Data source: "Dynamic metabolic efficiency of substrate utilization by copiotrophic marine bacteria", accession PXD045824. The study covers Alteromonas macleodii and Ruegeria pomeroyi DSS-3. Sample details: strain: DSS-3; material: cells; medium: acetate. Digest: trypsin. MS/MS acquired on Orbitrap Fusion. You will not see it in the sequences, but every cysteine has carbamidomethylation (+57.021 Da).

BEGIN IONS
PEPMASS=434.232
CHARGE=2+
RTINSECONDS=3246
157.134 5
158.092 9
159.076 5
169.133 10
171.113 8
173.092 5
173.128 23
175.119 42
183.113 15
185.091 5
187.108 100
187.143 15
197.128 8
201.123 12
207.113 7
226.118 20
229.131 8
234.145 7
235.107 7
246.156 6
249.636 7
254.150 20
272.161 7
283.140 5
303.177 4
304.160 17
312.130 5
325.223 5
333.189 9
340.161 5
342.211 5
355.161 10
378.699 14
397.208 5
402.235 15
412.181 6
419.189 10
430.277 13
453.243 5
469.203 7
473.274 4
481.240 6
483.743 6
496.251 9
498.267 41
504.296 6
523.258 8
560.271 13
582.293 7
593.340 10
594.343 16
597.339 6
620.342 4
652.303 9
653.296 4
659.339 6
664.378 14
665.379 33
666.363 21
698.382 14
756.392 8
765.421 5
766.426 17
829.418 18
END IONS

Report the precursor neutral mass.
Multiplying (m/z − 1.00728) by 2 gives a neutral mass of 866.449 Da.

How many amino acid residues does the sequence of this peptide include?
Peptide length = 9 residues.

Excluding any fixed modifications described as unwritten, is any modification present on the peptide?
Negative.

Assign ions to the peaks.
187.108 → y2
171.113 → b2
453.243 → b5
582.293 → b6
397.208 → y4-H2O

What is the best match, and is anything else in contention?
IGGPQEVPA, secure, 99%